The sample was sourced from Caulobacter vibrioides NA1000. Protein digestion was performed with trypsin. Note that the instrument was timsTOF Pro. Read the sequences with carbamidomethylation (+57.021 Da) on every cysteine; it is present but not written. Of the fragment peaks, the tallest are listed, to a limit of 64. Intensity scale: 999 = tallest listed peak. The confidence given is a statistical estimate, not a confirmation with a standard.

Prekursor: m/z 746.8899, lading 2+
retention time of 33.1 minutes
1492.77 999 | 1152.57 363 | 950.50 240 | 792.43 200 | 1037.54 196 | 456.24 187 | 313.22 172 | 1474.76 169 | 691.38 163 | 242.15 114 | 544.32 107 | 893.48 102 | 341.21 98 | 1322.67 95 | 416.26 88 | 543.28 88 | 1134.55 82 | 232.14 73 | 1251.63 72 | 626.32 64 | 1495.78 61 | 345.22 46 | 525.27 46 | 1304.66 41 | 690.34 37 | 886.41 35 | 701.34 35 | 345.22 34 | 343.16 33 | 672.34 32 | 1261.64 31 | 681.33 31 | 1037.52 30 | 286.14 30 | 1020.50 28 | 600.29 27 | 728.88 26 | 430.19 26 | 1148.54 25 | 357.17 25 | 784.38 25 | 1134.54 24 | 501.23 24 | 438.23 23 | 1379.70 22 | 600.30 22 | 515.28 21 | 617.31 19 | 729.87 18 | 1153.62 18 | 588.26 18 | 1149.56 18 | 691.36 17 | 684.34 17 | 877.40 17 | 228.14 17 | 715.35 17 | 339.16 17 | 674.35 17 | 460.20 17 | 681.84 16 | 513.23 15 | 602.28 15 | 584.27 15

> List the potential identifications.
LGAVDSGTTFQALGR - confident

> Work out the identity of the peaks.
- prec+, 1492.77
- y11+, 1152.57
- y9+, 950.50
- y7+, 792.43
- y10+, 1037.54
- b5+, 456.24
- a4+, 313.22
- y6+, 691.38
- b3+, 242.15
- y5+, 544.32
- y8+, 893.48
- b4+, 341.21
- y13+, 1322.67
- y4+, 416.26
- b6+, 543.28
- y11-H2O+, 1134.55
- y2+, 232.14
- y12+, 1251.63
- y12++, 626.32
- b6-H2O+, 525.27
- y13-H2O+, 1304.66
- y14++, 690.34
- b8+, 701.34
- y3+, 345.22
- int GAVD, 343.16
- b13+, 1261.64
- int AVD, 286.14
- y10-NH3+, 1020.50
- b7+, 600.29
- b12+, 1148.54
- b9-H2O+, 784.38
- b5-H2O+, 438.23
- y14+, 1379.70
- a6+, 515.28
- y12-H2O++, 617.31
- y6-NH3+, 674.35
- y14-NH3++, 681.84

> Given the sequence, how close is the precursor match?
The error is -1.9 ppm, given a calculated m/z of 746.8914.

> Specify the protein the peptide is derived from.
SH3 domain protein (CCNA_03169, A0A0H3CAX6), residues 153 to 167.

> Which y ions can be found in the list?
y2, y3, y4, y5, y6, y7, y8, y9, y10, y11, y12, y13 and y14.

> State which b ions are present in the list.
b3, b4, b5, b6, b7, b8, b12 and b13.